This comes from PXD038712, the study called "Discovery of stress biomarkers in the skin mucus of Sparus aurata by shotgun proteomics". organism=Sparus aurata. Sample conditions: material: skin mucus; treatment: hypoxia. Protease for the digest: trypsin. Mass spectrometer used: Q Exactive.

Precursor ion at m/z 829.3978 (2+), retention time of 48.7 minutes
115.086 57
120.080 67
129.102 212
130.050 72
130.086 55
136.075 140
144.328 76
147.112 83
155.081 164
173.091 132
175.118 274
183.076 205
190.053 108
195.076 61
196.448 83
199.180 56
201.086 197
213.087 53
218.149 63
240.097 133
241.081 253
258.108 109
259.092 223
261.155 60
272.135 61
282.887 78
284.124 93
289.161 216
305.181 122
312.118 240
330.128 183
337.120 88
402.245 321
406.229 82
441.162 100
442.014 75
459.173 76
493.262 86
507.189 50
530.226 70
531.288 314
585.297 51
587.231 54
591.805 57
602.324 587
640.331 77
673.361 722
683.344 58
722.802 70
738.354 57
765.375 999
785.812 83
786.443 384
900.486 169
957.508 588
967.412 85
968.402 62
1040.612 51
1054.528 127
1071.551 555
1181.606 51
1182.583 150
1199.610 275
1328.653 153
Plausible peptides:
1. EAEEQNGNLAAEINR [90%]
Modified residues: none
Theoretical neutral mass: 1656.7703 Da
Backbone bonds with an ion: 13 of 14
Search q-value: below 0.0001
Protein match: Golgin A4 (GOLGA4, A0A671YR02)
Species: Sparus aurata
Residues the ladder does not order: E1-A2
Assignments: y(6)+ 673.36, y(9)+ 957.51, y(5)+ 602.32, y(10)+ 1071.55, y(7)+ 786.44, y(3)+ 402.25, y(4)+ 531.29, y(11)+ 1199.61, y(1)+ 175.12, EE-H2O internal 241.08, b(3)-H2O+ 312.12, EE internal 259.09, y(2)+ 289.16, b(2)-H2O+ 183.08, b(2)+ 201.09, b(3)+ 330.13, y(8)+ 900.49, y(12)+ 1328.65, y(11)-NH3+ 1182.58, EQ-H2O internal 240.10, a(2)+ 173.09, y(10)-NH3+ 1054.53, EQ internal 258.11, b(4)-H2O+ 441.16, b(9)-H2O+ 967.41, b(4)+ 459.17, y(2)-NH3+ 272.14, b(5)+ 587.23, y(5)-NH3+ 585.30, y(11)-H2O+ 1181.61